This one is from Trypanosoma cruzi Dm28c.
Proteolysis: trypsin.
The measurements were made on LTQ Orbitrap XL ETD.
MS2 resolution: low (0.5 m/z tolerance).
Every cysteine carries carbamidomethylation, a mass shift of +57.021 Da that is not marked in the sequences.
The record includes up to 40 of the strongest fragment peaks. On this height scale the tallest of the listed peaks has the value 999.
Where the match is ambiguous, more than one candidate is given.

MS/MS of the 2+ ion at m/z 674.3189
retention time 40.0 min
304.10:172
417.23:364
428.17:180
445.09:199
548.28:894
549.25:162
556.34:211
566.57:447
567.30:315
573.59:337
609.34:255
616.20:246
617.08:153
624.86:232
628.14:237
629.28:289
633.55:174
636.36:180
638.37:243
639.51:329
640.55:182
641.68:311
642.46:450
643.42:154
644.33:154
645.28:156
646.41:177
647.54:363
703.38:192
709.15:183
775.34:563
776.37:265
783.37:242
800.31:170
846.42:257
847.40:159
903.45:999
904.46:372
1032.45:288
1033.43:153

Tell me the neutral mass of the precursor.
The calculation (m/z − 1.00728) × 2 returns 1346.623 Da.

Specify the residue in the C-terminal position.
R, that is, arginine.

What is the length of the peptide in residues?
12 residues long.

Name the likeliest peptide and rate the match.
SNNEGANIMLER
Certainty: secure, 99%

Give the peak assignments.
304.10,y2
417.23,y3
428.17,b4-NH3
445.09,b4
548.28,y4
549.25,y4 M+1
775.34,y6
776.37,y6 M+1
783.37,b8-NH3
800.31,b8
846.42,y7
847.40,y7 M+1
903.45,y8
904.46,y8 M+1
1032.45,y9
1033.43,y9 M+1

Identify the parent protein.
NF-kappa-B-activating protein C-terminal domain-containing protein (C3747_60g156, A0A2V2WUG5), residues 182 to 193 (other genes whose proteins hold it: 2).

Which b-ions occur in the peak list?
b4 and b8.

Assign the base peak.
Peak at m/z 903.45, assigned y8: the last 8 residues (GANIMLER), charge 1+.